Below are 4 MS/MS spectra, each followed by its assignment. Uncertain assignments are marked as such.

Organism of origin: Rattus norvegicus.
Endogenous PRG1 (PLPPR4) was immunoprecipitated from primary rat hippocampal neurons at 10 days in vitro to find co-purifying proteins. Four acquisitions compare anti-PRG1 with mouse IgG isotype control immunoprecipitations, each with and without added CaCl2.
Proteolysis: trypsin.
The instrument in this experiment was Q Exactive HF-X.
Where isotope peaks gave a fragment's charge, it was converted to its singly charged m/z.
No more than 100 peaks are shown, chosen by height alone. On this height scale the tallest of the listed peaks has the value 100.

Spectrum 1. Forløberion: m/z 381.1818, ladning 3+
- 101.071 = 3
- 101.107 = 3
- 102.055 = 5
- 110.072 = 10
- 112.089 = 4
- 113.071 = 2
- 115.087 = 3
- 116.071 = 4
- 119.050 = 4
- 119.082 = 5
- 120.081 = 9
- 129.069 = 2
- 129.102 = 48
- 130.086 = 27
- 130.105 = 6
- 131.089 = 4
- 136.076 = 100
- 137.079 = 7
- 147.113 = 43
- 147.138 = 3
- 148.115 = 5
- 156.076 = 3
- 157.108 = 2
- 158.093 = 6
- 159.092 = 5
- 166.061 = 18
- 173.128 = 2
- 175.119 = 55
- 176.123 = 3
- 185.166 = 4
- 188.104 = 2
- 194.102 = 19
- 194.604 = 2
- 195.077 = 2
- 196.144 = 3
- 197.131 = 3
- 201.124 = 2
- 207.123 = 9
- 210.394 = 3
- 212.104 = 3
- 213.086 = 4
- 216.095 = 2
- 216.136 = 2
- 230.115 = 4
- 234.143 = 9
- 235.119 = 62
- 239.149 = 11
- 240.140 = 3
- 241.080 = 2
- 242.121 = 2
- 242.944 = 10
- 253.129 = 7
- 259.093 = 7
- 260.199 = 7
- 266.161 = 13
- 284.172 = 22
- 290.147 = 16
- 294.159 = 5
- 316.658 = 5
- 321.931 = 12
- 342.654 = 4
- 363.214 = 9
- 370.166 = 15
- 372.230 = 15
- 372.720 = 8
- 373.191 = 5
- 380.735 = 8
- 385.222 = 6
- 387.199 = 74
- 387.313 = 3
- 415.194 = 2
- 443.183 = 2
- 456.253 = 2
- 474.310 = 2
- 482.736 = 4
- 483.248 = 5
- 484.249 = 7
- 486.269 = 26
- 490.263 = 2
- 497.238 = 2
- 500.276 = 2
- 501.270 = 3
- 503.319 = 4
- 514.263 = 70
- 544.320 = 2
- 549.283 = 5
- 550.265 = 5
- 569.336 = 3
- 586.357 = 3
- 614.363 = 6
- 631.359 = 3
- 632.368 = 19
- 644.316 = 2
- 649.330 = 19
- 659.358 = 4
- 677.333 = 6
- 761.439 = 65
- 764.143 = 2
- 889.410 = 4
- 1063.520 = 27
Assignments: no assignments
Likeliest peptide: no peptide assigned

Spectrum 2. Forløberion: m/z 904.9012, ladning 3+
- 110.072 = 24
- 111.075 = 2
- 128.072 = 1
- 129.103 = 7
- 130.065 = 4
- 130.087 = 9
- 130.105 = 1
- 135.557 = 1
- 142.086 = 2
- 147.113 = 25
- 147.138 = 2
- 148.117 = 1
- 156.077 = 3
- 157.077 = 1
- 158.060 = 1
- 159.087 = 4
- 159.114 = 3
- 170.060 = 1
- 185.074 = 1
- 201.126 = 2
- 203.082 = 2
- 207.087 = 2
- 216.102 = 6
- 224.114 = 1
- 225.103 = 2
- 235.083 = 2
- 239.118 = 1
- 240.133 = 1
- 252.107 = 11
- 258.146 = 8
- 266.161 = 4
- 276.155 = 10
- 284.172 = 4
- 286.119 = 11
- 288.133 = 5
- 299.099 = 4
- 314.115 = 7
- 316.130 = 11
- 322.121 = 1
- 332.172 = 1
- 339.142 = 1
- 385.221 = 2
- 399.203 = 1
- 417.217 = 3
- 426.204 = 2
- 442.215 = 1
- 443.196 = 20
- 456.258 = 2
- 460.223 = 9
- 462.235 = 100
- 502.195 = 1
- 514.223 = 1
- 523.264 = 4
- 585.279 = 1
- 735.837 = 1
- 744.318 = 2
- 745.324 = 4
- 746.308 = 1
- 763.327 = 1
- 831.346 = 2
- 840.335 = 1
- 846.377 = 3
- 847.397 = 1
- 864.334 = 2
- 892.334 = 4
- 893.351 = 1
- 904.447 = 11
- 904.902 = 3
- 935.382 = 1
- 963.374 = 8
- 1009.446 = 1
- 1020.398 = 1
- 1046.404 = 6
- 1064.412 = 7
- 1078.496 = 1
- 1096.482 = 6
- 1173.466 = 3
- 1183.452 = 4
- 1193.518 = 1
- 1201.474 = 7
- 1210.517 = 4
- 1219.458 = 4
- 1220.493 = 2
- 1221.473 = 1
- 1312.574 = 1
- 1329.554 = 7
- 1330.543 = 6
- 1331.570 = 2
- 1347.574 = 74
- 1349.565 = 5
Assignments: no assignments
Likeliest peptide: not identified

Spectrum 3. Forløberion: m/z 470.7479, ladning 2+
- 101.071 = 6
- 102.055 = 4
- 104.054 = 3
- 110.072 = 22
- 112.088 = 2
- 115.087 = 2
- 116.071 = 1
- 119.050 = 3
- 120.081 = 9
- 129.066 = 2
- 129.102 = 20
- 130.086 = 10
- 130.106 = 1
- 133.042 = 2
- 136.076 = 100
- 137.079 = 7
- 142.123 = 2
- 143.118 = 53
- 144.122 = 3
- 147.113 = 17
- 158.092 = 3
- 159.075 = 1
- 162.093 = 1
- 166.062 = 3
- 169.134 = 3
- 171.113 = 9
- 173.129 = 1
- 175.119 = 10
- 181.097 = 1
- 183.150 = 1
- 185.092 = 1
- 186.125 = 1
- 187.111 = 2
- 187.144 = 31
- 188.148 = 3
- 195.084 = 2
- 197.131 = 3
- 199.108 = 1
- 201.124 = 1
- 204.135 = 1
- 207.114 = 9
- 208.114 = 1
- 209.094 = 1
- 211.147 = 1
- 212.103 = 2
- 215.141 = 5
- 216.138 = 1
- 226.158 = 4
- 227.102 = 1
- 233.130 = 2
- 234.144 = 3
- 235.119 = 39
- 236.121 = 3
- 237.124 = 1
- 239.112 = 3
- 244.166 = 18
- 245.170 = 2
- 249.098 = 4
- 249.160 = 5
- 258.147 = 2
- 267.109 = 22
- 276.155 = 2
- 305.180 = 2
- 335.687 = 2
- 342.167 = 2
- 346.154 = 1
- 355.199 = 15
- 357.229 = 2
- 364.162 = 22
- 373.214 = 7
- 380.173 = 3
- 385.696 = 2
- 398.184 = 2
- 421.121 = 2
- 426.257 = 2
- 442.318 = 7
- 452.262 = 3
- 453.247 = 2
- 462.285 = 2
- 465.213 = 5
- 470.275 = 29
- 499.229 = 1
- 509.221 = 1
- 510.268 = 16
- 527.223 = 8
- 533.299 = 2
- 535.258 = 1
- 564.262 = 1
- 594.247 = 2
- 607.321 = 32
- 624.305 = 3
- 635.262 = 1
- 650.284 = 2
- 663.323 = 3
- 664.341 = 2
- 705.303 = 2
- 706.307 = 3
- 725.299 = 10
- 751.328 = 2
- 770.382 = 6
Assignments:
147.113  y1 +K
244.166  y2 +P
510.268  y4 +HE
607.321  y5 +P
770.382  y6 +Y
385.696  y6++
171.113  b2 +GI
129.102  y1-H2O
130.086  y1-NH3
355.199  y3-H2O
143.118  a2
199.108  int EP-CO
209.094  int EP-H2O
227.102  int EP
235.119  int PH
239.112  int HE-CO
249.098  int HE-H2O
267.109  int HE
346.154  int PHE-H2O
364.162  int PHE
398.184  int YPH
527.223  int YPHE
102.055  imm(E)
110.072  imm(H)
136.076  imm(Y)
130.106  y1-H2O iso1
137.079  imm(Y) iso1
144.122  a2 iso1
236.121  int PH iso1
237.124  int PH iso2
245.170  y2 iso1
Likeliest peptide: GIYPHEPK (confidence 0.85)

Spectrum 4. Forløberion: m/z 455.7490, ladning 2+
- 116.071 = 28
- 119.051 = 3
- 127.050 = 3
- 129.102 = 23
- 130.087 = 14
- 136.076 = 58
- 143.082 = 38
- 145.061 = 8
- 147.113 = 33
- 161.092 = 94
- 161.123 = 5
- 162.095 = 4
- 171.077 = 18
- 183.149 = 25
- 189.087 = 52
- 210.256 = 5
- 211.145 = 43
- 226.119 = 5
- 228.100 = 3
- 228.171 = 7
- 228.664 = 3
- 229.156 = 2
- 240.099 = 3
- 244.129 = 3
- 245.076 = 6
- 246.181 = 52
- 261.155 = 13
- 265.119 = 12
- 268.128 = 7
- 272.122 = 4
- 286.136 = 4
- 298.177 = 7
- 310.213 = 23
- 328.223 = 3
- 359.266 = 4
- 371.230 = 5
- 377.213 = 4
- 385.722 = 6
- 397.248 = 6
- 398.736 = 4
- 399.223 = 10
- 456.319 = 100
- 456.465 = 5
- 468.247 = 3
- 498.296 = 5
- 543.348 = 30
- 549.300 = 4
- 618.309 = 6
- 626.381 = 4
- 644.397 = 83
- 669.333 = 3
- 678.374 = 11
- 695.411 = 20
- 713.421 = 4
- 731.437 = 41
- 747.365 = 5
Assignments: no assignments
Likeliest peptide: no confident match